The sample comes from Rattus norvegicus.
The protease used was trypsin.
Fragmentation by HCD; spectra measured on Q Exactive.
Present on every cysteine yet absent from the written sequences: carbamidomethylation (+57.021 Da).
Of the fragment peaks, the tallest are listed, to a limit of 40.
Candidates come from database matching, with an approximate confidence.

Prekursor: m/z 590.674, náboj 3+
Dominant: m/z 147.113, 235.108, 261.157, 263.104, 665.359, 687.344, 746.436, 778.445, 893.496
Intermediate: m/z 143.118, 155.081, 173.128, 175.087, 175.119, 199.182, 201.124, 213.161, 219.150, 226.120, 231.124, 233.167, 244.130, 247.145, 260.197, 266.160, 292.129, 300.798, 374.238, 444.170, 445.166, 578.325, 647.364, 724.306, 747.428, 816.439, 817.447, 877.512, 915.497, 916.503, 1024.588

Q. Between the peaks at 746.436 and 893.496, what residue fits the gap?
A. The match is phenylalanine (F): gap 147.060, residue mass 147.068.

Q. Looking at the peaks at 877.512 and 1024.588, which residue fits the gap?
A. The distance between the peaks is 147.076, which fits the residue mass of phenylalanine (F), 147.068.

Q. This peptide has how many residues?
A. Number of residues: 17.

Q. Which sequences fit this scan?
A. KHPGVAGVFVLSGFLNK (near certain, 99%)

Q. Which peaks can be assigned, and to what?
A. 665.359 y6 | 778.445 y7 | 893.496 b9 | 746.436 b8 | 147.113 y1 | 261.157 y2 | 578.325 y5 | 877.512 y8 | 292.129 int SGF | 266.160 b2 | 374.238 y3 | 1024.588 y9 | 244.130 y2-NH3 | 647.364 b7